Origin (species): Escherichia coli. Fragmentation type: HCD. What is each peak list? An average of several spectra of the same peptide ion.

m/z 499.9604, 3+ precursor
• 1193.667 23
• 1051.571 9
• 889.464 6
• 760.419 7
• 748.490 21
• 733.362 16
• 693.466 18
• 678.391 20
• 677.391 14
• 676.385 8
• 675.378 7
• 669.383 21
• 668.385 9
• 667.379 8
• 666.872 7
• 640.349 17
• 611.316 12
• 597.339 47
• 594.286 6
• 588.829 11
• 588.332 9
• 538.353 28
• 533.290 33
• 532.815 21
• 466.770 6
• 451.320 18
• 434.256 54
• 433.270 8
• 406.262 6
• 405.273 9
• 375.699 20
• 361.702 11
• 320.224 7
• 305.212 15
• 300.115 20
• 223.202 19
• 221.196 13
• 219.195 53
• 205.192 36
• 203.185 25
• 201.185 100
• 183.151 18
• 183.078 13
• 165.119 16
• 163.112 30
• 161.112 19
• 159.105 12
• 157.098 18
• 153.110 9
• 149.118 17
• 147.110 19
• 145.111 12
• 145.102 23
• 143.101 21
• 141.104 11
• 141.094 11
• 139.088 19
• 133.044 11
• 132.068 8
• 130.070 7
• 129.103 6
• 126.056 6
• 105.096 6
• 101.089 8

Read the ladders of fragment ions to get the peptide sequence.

Precursor at m/z 499.9604 and 3+, hence neutral mass 1496.859 Da.

The y series goes from the C-terminus, and its starting value is water plus a proton (19.018):
y1 451.320: +432.302 = K(+304.21)
y2 538.353: +87.033 = S
y4 748.490: +210.137 = maybe L/I + P; order not shown
From the last y ion to the whole peptide (MH+): 749.38 = a gap of unknown composition

The b ions, taken from the N-terminus, build up from a proton (1.007):
b1 434.256: +433.249 = E with the terminal +304.21
b ion 594.286: +160.030 = maybe C + G; order not shown

Between the cleavages of b 594.286 and y 748.490, by the precursor mass: 156.10 = R

These steps get as far as (itraq8)-E[160.030]R[210.137]SK(itraq8), leaving the gaps open.

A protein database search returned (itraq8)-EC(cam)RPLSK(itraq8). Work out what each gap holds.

160.030: C(cam), 160.031 by calculation
210.137: PL, 210.137 by calculation
Peptide mass: 1496.859 Da (calculated).

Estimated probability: 99%
Fragment annotation:
- 451.32: y1+
- 538.35: y2+
- 748.49: y4+
- 532.82: y6++
- 434.26: b1+
- 594.29: b2+
- 375.70: b3++
- 733.36: b3-NH3+
- 406.26: a1+
- 133.04: C(cam) immonium
- 305.21: intact tag